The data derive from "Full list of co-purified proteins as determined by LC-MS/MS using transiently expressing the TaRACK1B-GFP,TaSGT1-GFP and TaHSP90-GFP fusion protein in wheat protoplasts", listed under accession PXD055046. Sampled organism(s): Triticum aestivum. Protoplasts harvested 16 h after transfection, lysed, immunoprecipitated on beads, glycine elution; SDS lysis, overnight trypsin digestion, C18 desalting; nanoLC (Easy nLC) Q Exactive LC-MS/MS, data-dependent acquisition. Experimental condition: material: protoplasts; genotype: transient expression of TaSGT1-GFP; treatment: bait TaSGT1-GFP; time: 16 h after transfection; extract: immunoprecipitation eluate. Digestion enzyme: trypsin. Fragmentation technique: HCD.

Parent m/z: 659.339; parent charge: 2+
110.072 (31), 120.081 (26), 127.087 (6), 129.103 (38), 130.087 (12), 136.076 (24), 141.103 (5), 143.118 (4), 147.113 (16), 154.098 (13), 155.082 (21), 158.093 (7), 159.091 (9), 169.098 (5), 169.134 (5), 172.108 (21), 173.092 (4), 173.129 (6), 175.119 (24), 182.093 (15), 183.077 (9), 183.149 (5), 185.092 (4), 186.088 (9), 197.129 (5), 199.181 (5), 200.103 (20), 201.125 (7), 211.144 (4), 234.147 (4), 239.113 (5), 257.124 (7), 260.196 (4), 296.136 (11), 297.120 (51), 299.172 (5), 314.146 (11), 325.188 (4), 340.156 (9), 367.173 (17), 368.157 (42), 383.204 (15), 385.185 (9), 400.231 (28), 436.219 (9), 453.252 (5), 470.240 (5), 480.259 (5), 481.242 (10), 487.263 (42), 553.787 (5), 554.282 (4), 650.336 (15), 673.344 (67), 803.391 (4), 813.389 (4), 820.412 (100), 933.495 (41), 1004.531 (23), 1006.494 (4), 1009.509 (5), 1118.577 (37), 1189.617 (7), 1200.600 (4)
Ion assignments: [(175.119, "y1 +R"), (400.231, "y4 +PAG"), (487.263, "y5 +S"), (673.344, "y6 +W"), (820.412, "y7 +F"), (933.495, "y8 +L"), (1004.531, "y9 +A"), (1118.577, "y10 +N"), (1189.617, "y11 +A"), (200.103, "b2 +QA"), (314.146, "b3 +N"), (385.185, "b4 +A"), (158.093, "y1-NH3"), (383.204, "y4-NH3"), (470.240, "y5-NH3"), (803.391, "y7-NH3"), (182.093, "b2-H2O"), (183.077, "b2-NH3"), (296.136, "b3-H2O"), (297.120, "b3-NH3"), (367.173, "b4-H2O"), (368.157, "b4-NH3"), (480.259, "b5-H2O"), (481.242, "b5-NH3"), (172.108, "a2"), (650.336, "p-H2O++"), (141.103, "int. PA-CO"), (169.098, "int. PA"), (185.092, "int. SP"), (186.088, "int. AN"), (257.124, "int. ANA"), (299.172, "int. NAL"), (120.081, "imm F"), (159.091, "imm W")]
What it could be:
1. QANALFWSPAGR, 0.99
Modifications: none; Molecular formula: C60H88N18O16; Calculated mass: 1316.6626 Da; Cleavages seen: 9 of 11; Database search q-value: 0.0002; Measured neutral mass: 1316.663 Da; Residues whose order the peaks leave open: P9-G11